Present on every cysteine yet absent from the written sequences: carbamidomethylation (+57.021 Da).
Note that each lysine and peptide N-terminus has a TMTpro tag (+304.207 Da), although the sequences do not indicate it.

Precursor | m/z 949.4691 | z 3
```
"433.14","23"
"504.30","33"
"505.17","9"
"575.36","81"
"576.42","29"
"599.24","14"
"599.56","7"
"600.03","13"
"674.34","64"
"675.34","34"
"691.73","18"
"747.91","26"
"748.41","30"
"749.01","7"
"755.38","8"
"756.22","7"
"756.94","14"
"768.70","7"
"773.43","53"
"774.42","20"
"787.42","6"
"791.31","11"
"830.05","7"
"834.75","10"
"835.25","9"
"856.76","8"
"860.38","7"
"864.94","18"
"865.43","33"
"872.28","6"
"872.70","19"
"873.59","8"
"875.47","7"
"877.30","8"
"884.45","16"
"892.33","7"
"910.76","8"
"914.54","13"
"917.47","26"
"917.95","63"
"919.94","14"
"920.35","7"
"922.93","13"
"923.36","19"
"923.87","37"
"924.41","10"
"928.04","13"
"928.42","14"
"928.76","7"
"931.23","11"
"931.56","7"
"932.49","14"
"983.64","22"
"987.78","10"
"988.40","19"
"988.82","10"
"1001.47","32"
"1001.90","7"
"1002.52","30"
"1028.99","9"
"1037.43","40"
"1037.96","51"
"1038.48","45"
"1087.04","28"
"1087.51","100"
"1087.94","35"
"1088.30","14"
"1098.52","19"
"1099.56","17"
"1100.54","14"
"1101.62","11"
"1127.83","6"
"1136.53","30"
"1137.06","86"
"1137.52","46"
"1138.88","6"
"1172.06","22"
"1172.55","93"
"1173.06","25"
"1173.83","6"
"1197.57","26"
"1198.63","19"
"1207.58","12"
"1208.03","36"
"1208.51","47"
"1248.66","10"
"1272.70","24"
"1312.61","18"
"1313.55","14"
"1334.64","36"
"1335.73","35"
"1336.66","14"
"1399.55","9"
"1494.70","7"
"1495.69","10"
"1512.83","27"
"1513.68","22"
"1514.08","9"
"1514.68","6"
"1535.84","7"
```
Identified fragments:
433.14  y3
504.30  y4
575.36  y5
674.34  y6
773.43  y7
1001.47  y9
1334.64  y12
932.49  y17++
755.38  b4
1098.52  b7
1197.57  b8
1312.61  b9
1512.83  b11
756.94  b11++
923.87  b14++
1037.96  b16++
1087.51  b17++
1137.06  b18++
1172.55  b19++
1208.03  b20++
1494.70  b11-H2O
747.91  b11-H2O++
864.94  b13-H2O++
914.54  b14-H2O++
505.17  y4 isotope
576.42  y5 isotope
675.34  y6 isotope
774.42  y7 isotope
1198.63  b8 isotope
1313.55  b9 isotope
1335.73  y12 isotope
1513.68  b11 isotope
ID: SFTDDLDVDSLSM[Oxidation]VEVVVAAEER
Reliability: 99%
Mods: oxidation on M13
Formula: C115[13C]7H197N27[15N]2O46S
Precursor error: -0.3 ppm
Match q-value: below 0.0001
Protein: Acyl carrier protein (acpP, A0A291Q7K8)
Measured neutral mass: 2845.385 Da
Order not fixed by the main ion series: S1-D4, D5-L6, S10-L11, S12-V14, E15-V16, E21-R23

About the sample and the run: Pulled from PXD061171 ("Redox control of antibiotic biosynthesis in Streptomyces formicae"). This one is from Streptomyces formicae. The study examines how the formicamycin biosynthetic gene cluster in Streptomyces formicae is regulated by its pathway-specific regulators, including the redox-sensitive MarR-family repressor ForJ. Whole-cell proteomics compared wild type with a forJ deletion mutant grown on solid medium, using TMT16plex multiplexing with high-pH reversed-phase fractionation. The sample: material: whole-cell biomass; medium: SFM agar; time: 5 days growth. The sample was digested using trypsin. Peptides were fragmented with CID and the spectra were recorded on Orbitrap Eclipse. Fragment tolerance: 0.5 m/z.